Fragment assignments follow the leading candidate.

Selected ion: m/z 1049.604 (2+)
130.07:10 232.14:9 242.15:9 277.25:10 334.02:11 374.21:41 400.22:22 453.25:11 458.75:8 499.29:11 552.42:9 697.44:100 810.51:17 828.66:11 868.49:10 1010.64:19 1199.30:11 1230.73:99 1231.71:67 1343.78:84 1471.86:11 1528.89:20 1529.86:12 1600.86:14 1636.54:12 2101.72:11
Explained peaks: 232.14 = y2 | 374.21 = y4 | 697.44 = y7 | 810.51 = y8 | 1010.64 = y10 | 1230.73 = y12 | 1343.78 = y13 | 1471.86 = y14 | 1528.89 = y15 | 499.29 = b6 | 868.49 = b10 | 242.15 = internal QI
Likeliest peptide: VAVTGAAGQIGYSLLPLIAAGR
ID confidence: 0.90
Next best: nothing close
Cleavages seen: 10 of 21
Source protein: Malate dehydrogenase (Tb11.01.3040, Q383F3)
Observed mass: 2097.193 Da
Residues whose order the peaks leave open: V1-A6, G11-Y12, S13-L14, P16-I18, G21-R22

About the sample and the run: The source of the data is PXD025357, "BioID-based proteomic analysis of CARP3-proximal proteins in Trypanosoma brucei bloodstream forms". The material is from Trypanosoma brucei. Sample conditions: material: cells; time: bloodstream form. Digestion protease: trypsin. The data come from Q Exactive. The peak lists were processed by MaxQuant, which moves fragments of known charge to their 1+ m/z.